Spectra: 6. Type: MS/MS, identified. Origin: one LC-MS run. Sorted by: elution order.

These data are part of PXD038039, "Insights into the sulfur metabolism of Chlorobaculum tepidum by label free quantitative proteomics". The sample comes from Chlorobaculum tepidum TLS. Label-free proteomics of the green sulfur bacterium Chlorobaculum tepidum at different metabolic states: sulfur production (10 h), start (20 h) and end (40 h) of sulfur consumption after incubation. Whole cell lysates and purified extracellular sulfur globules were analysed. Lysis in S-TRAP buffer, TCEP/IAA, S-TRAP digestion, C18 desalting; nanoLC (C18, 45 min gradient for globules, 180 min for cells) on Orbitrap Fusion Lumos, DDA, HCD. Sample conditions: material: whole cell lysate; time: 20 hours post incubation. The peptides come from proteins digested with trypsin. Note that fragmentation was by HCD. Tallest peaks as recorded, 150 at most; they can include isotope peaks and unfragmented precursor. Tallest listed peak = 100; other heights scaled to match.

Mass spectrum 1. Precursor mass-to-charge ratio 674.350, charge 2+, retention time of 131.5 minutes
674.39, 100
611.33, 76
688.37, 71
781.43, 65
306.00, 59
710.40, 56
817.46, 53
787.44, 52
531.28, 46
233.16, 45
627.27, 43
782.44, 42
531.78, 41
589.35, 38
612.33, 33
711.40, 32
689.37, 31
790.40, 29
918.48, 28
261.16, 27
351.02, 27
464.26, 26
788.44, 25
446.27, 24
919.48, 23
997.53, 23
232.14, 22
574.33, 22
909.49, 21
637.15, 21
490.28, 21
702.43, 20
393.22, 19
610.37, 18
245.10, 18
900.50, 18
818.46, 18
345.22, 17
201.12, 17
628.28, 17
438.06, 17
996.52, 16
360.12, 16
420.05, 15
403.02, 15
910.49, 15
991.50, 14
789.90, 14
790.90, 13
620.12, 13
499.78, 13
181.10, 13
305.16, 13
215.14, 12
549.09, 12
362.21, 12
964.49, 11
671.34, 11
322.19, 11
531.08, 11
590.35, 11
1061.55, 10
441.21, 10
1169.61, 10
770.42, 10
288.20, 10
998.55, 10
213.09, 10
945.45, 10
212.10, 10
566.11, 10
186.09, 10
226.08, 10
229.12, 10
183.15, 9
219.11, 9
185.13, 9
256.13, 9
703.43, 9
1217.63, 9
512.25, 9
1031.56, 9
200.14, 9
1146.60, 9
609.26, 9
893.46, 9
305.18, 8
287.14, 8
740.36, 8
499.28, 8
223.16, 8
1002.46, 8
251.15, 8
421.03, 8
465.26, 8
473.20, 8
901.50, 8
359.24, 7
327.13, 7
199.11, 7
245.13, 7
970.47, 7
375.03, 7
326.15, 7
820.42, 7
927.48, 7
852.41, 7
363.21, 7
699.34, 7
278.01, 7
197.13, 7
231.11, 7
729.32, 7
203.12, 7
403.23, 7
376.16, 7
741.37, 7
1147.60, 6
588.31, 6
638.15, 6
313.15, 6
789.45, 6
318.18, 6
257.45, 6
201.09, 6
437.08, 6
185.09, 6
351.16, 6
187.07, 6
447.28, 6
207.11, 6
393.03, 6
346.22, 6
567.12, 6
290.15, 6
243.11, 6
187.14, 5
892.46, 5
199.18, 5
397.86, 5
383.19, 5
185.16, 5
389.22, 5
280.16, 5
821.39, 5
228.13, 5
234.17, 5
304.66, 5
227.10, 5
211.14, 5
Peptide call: LGDPM[Oxidation]DIVMAIR selected as M+1, probability 0.90
Modifications: oxidation on M5
Bond coverage: 8 of 11
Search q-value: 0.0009
Source protein: 3-oxoacyl-(Acyl-carrier-protein) reductase, putative (CT1766, Q8KBM0)
Protein positions: 212-223
Precursor neutral mass: 1346.685 Da (M+1 peak)
Annotated peaks: 288.20 is y2 | 359.24 is y3 | 490.28 is y4 | 589.35 is y5 | 702.43 is y6 | 817.46 is y7 | 964.49 is y8 | 1061.55 is y9 | 531.28 is y9^2 | 383.19 is b4 | 900.50 is y8-CH4SO | 499.28 is y9-CH4SO^2 | 499.78 is y9-CH4SO^2 13C | 531.78 is y9^2 13C | 590.35 is y5 13C | 703.43 is y6 13C | 818.46 is y7 13C | 901.50 is y8-CH4SO 13C

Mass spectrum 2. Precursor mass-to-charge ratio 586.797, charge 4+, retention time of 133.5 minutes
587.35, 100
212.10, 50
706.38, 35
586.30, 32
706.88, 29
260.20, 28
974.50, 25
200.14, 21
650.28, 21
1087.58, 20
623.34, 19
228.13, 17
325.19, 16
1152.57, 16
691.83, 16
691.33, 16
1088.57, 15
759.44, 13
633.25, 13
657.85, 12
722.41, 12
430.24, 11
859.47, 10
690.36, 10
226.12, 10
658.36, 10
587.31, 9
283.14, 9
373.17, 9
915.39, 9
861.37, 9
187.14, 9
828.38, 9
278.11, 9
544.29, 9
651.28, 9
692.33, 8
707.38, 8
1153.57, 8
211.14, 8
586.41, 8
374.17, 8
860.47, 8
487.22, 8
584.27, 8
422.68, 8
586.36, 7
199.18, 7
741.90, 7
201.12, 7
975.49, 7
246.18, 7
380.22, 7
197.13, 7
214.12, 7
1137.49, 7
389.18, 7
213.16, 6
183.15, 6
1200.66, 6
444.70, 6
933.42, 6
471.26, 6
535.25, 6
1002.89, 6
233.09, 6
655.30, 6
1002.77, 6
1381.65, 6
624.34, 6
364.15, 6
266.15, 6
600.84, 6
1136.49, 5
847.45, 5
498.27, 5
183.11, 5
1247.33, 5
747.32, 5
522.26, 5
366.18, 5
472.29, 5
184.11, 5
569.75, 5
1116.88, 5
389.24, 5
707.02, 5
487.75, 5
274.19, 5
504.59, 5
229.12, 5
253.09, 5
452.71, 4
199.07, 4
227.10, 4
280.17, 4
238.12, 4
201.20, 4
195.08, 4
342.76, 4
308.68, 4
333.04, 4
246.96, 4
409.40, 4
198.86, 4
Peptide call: YNKEDPNAPNILDHVSFEIK selected as M+1, probability 0.99
Modifications: none
Bond coverage: 15 of 19
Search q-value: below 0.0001
Source protein: ABC transporter, ATP-binding protein (CT0215, Q8KFV5)
Protein positions: 377-396
Precursor neutral mass: 2343.159 Da (M+1 peak)
Annotated peaks: 260.20 is y2 | 389.24 is y3 | 623.34 is y5 | 722.41 is y6 | 859.47 is y7 | 430.24 is y7^2 | 974.50 is y8 | 487.75 is y8^2 | 1087.58 is y9 | 544.29 is y9^2 | 1200.66 is y10 | 600.84 is y10^2 | 657.85 is y11^2 | 706.38 is y12^2 | 471.26 is y12^3 | 741.90 is y13^2 | 847.45 is y15^2 | 278.11 is b2 | 535.25 is b4 | 650.28 is b5 | 747.32 is b6 | 374.17 is b6^2 | 861.37 is b7 | 389.18 is b3-NH3 | 633.25 is b5-NH3 | 422.68 is b7-NH3^2 | 915.39 is b8-NH3 | 283.14 is internal PNA | 325.19 is internal PNI | 364.15 is internal SFE | 366.18 is internal LDH | 373.17 is internal KED | 487.22 is internal NKED | 690.36 is internal PNILDH | 624.34 is y5 13C | 651.28 is b5 13C | 658.36 is y11^2 13C | 706.88 is y12^2 13C | 707.38 is y12^2 13C2 | 860.47 is y7 13C | 1088.57 is y9 13C

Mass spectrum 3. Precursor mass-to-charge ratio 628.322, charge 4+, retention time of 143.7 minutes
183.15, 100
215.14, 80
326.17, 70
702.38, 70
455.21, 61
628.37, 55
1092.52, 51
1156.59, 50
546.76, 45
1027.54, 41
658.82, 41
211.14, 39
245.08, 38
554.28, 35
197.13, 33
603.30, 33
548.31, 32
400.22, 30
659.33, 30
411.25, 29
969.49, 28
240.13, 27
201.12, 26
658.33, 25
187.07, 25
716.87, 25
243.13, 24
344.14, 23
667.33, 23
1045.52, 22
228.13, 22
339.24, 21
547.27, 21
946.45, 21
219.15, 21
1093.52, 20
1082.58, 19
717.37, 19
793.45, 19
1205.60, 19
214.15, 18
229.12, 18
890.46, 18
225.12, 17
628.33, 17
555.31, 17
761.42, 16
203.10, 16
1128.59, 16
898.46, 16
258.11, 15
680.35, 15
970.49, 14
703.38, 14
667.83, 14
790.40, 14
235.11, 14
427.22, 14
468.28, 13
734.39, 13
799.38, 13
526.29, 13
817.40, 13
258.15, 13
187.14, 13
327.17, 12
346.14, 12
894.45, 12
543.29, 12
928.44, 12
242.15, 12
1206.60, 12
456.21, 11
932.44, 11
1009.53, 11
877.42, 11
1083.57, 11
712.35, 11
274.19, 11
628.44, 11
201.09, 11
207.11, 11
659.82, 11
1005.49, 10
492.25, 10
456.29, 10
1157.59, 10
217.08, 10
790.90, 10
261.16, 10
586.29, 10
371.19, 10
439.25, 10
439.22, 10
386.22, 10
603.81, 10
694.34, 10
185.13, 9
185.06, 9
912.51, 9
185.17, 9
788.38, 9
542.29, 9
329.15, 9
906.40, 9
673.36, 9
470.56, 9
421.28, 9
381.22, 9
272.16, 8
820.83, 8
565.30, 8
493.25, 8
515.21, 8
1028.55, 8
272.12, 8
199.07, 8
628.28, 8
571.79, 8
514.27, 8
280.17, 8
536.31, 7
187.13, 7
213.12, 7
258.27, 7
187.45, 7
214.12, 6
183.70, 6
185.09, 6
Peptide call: ELLTESGSIFVQISDENVHHVR selected as M+1, probability 0.99
Modifications: none
Bond coverage: 13 of 21
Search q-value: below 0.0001
Source protein: site-specific DNA-methyltransferase (adenine-specific) (CT1729, Q8KBQ5)
Protein positions: 232-253
Precursor neutral mass: 2509.259 Da (M+1 peak)
Annotated peaks: 274.19 is y2 | 411.25 is y3 | 548.31 is y4 | 761.42 is y6 | 381.22 is y6^2 | 890.46 is y7 | 1005.49 is y8 | 1092.52 is y9 | 546.76 is y9^2 | 1205.60 is y10 | 603.30 is y10^2 | 667.33 is y11^2 | 716.87 is y12^2 | 790.40 is y13^2 | 243.13 is b2 | 817.40 is b8 | 658.33 is y11-H2O^2 | 658.82 is y11-NH3^2 | 225.12 is b2-H2O | 439.25 is b4-H2O | 712.35 is b7-H2O | 799.38 is b8-H2O | 215.14 is a2 | 240.13 is internal GSI-H2O | 258.15 is internal GSI | 547.27 is y9^2 13C | 603.81 is y10^2 13C | 659.33 is y11-NH3^2 13C | 659.82 is y11-NH3^2 13C2 | 667.83 is y11^2 13C | 717.37 is y12^2 13C | 790.90 is y13^2 13C | 1093.52 is y9 13C | 1206.60 is y10 13C

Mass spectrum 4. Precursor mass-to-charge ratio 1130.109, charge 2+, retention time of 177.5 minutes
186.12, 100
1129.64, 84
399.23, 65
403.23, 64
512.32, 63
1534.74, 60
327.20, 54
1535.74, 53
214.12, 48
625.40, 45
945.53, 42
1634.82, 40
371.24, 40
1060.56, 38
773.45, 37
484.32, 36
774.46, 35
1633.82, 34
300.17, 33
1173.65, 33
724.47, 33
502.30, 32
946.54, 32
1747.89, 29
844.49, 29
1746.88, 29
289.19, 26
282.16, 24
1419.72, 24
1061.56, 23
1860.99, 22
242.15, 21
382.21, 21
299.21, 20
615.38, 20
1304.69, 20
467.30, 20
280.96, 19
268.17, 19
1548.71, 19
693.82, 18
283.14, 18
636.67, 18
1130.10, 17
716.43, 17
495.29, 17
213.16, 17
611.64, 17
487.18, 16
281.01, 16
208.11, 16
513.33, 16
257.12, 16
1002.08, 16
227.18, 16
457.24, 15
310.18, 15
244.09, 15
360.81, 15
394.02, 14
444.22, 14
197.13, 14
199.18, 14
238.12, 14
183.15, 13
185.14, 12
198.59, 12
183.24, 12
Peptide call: GKNVLLVDDMIDTAGTIVNAAK selected as M+1, probability 0.99
Modifications: none
Bond coverage: 18 of 21
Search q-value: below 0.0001
Source protein: Ribose-phosphate pyrophosphokinase (prs, Q8KCQ2)
Protein positions: 212-233
Precursor neutral mass: 2258.203 Da (M+1 peak)
Annotated peaks: 289.19 is y3 | 403.23 is y4 | 502.30 is y5 | 615.38 is y6 | 716.43 is y7 | 773.45 is y8 | 844.49 is y9 | 945.53 is y10 | 1060.56 is y11 | 1173.65 is y12 | 1304.69 is y13 | 1419.72 is y14 | 1534.74 is y15 | 1633.82 is y16 | 1746.88 is y17 | 186.12 is b2 | 300.17 is b3 | 399.23 is b4 | 512.32 is b5 | 625.40 is b6 | 724.47 is b7 | 282.16 is b3-H2O | 283.14 is b3-NH3 | 382.21 is b4-NH3 | 495.29 is b5-NH3 | 371.24 is a4 | 484.32 is a5 | 199.18 is internal LL-CO | 213.16 is internal VL | 214.12 is internal NV | 227.18 is internal LL | 257.12 is internal NAA | 327.20 is internal NVL | 513.33 is b5 13C | 774.46 is y8 13C | 946.54 is y10 13C | 1061.56 is y11 13C | 1535.74 is y15 13C | 1634.82 is y16 13C | 1747.89 is y17 13C

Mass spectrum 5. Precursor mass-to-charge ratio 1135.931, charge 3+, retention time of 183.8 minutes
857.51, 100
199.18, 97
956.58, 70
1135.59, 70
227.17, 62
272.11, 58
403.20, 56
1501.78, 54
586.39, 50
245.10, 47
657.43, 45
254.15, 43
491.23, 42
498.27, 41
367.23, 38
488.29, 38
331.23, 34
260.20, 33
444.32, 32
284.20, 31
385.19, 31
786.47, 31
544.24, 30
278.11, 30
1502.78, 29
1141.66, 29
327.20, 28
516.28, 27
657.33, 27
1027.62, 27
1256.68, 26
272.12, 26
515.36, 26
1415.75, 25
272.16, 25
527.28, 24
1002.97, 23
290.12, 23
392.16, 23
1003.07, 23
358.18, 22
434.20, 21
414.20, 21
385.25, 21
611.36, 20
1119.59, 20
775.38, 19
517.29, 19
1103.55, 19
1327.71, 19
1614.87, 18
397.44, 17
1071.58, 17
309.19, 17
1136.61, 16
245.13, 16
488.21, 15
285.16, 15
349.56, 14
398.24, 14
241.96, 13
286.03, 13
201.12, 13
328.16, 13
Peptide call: ILGTMLGGYNVKPM[Oxidation]IDALSSADNAVAEAAALALK selected as M+1, probability 0.95
Modifications: oxidation on M14
Bond coverage: 20 of 33
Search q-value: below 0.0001
Source protein: Aconitate hydratase B (acn, Q8KEY9)
Protein positions: 91-124
Precursor neutral mass: 3404.771 Da (M+1 peak)
Annotated peaks: 260.20 is y2 | 331.23 is y3 | 444.32 is y4 | 515.36 is y5 | 586.39 is y6 | 657.43 is y7 | 786.47 is y8 | 857.51 is y9 | 956.58 is y10 | 1027.62 is y11 | 1141.66 is y12 | 1256.68 is y13 | 1327.71 is y14 | 1501.78 is y16 | 1614.87 is y17 | 227.17 is b2 | 284.20 is b3 | 385.25 is b4 | 516.28 is b5 | 1119.59 is b11 | 367.23 is b4-H2O | 498.27 is b5-H2O | 611.36 is b6-H2O | 199.18 is a2 | 488.29 is a5 | 1135.59 is precursor^3 | 201.12 is internal LS | 245.10 is internal PM[Oxidation] | 245.13 is internal ML | 254.15 is internal LGT-H2O | 272.11 is internal GTM-H2O | 272.12 is internal AEA | 272.16 is internal LGT | 278.11 is internal YN | 285.16 is internal NAV | 290.12 is internal GTM | 327.20 is internal AAAL | 358.18 is internal PM[Oxidation]I | 392.16 is internal GGYN | 403.20 is internal LGTM | 434.20 is internal GYNV | 544.24 is internal PM[Oxidation]IDA | 657.33 is internal PM[Oxidation]IDAL | 517.29 is b5 13C | 1502.78 is y16 13C

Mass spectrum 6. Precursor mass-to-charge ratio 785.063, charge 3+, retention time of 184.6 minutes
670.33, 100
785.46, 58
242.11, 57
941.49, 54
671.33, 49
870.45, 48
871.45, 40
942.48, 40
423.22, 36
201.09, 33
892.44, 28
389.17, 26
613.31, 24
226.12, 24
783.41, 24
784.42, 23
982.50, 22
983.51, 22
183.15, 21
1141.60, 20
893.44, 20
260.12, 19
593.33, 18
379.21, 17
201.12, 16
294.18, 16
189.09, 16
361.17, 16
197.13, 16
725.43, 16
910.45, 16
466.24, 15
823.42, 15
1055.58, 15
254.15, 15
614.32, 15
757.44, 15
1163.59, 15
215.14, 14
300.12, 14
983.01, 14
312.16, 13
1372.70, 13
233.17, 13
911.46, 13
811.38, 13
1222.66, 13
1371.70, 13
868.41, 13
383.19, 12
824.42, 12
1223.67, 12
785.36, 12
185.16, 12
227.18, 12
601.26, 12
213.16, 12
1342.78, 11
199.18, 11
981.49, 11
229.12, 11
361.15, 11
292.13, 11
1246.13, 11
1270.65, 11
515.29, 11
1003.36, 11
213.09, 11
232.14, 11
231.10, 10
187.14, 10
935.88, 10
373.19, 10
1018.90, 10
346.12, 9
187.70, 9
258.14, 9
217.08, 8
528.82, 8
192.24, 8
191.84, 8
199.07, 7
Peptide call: STAEPPVEGLTESLASLGFSFGR selected as M+1, probability 0.99
Modifications: none
Bond coverage: 16 of 22
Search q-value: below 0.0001
Source protein: tRNA uridine 5-carboxymethylaminomethyl modification enzyme MnmG (mnmG, Q8KA85)
Protein positions: 170-192
Precursor neutral mass: 2352.167 Da (M+1 peak)
Annotated peaks: 232.14 is y2 | 379.21 is y3 | 466.24 is y4 | 613.31 is y5 | 670.33 is y6 | 783.41 is y7 | 870.45 is y8 | 941.49 is y9 | 1141.60 is y11 | 1270.65 is y12 | 1371.70 is y13 | 982.50 is y19^2 | 189.09 is b2 | 260.12 is b3 | 389.17 is b4 | 811.38 is b8 | 868.41 is b9 | 981.49 is b10 | 242.11 is b3-H2O | 361.17 is a4 | 187.14 is internal LT-CO | 197.13 is internal PV | 199.07 is internal ES-H2O | 201.09 is internal AE | 201.12 is internal SL | 213.09 is internal TE-H2O | 215.14 is internal LT | 217.08 is internal ES | 229.12 is internal VE | 231.10 is internal TE | 258.14 is internal SLG | 294.18 is internal PPV | 383.19 is internal PVEG | 423.22 is internal EPPV | 593.33 is internal PPVEGL | 614.32 is y5 13C | 671.33 is y6 13C | 784.42 is y7 13C | 871.45 is y8 13C | 942.48 is y9 13C | 983.01 is y19^2 13C | 983.51 is y19^2 13C2 | 1372.70 is y13 13C